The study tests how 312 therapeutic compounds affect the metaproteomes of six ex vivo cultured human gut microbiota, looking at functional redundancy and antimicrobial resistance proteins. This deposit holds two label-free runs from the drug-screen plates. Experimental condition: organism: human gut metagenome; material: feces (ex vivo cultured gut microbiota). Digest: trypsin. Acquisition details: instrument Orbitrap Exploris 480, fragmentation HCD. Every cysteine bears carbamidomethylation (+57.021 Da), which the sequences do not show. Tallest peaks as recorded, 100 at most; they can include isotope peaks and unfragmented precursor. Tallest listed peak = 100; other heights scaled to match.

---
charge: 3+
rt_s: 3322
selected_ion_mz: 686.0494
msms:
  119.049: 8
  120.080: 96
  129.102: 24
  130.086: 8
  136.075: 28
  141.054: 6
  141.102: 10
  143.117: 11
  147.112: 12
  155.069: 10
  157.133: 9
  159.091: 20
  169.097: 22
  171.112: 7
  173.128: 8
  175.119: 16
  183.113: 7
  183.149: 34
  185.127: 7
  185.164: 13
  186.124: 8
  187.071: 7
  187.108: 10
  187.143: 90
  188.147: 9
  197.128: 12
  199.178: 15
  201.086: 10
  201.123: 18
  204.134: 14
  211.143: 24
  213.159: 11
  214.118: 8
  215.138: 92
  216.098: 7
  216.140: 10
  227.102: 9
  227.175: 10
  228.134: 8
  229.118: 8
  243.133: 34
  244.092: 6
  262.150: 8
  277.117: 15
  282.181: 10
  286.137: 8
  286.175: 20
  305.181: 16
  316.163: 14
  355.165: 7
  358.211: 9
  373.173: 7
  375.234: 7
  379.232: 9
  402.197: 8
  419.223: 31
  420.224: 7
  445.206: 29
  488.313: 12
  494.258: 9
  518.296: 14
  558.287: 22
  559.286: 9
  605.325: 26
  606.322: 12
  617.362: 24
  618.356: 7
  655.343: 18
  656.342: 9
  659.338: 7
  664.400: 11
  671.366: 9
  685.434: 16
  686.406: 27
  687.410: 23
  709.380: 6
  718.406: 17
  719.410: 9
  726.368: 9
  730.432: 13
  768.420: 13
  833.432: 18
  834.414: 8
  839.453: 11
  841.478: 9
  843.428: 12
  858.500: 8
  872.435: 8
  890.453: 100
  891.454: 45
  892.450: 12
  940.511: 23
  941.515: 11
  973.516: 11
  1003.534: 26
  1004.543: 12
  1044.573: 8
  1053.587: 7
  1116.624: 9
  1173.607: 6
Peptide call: TLAPLPAFELIGDLSVNTGK
P(correct): 0.99
Other contenders: nothing close
Modified residues: none
Molecular formula: C94H154N22O29
Precursor error: +0.6 ppm
Explained intensity: 73%
Bonds covered: 14 of 19
Specificity: one end was not made by the enzyme
Stretches of unproven order: T1-L2, P4-A7, F8-E9
Ion assignments: 120.080 is Imm-F, 129.102 is y1-H2O, 130.086 is y1-NH3, 141.102 is internal AP-CO, 143.117 is internal IG-CO, 147.112 is y1, 157.133 is internal LA-CO, 169.097 is internal AP, 171.112 is internal IG, 173.128 is internal LS-CO, 183.113 is internal LS-H2O, 183.149 is internal PL-CO, 185.127 is internal LA, 186.124 is y2-H2O, 187.108 is y2-NH3, 187.143 is a2, 188.147 is a2+i, 197.128 is b2-H2O, 199.178 is internal LI-CO, 201.123 is internal LS, 204.134 is y2, 211.143 is internal PL, 214.118 is internal VN, 215.138 is b2, 216.098 is internal NT, 216.140 is b2+i, 227.175 is internal LI, 229.118 is internal DL, 243.133 is internal EL, 277.117 is internal FE, 282.181 is internal LAP, 286.137 is internal IGD, 286.175 is b3, 305.181 is y3, 316.163 is internal PAF, 373.173 is internal GDLS, 379.232 is internal APLP, 402.197 is y4-NH3, 419.223 is y4, 420.224 is y4+i, 445.206 is internal PAFE, 518.296 is y5, 558.287 is internal PAFEL, 559.286 is internal PAFEL+i, 605.325 is y6, 655.343 is internal PLPAFE, 656.342 is internal PLPAFE+i, 664.400 is b7, 718.406 is y7, 719.410 is y7+i, 833.432 is y8, 872.435 is y9-H2O, 890.453 is y9, 891.454 is y9+i, 892.450 is y9+2i, 940.511 is b9, 941.515 is b9+i, 1003.534 is y10, 1004.543 is y10+i, 1053.587 is b10, 1116.624 is y11